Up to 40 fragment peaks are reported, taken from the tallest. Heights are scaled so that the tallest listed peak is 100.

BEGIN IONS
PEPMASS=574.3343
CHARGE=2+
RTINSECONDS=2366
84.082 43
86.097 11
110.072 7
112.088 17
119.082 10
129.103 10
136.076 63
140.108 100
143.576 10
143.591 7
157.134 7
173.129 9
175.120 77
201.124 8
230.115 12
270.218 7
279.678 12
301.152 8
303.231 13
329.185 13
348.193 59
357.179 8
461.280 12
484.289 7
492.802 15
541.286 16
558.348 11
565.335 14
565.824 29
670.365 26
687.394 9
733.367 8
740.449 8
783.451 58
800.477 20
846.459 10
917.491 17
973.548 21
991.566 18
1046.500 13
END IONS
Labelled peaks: 86.097 = imm. L/I; 112.088 = imm. R-NH3; 136.076 = imm. Y; 175.120 = y1; 279.678 = y4²⁺; 348.193 = b2; 357.179 = int IEN; 461.280 = b3; 484.289 = y7-NH3²⁺; 492.802 = y7²⁺; 558.348 = y4; 565.335 = p-H2O²⁺; 565.824 = p-NH3²⁺; 670.365 = y5-NH3; 687.394 = y5; 783.451 = y6-NH3; 800.477 = y6; 973.548 = b7
Leading candidate: YK[+56.0262]IENIRR (good)
Mods: propionylation on K2
Elemental formula: C51H86N16O14
Calculated mass: 1146.6509 Da
Precursor mass error: +2.7 ppm
Cleavages seen: 5 of 7
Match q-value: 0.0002
Species: Homo sapiens

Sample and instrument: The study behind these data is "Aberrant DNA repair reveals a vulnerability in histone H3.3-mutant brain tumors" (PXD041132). Organism: Homo sapiens. The enzyme used for digestion was trypsin. The fragmentation method was HCD, and the measurements were made on Q Exactive HF.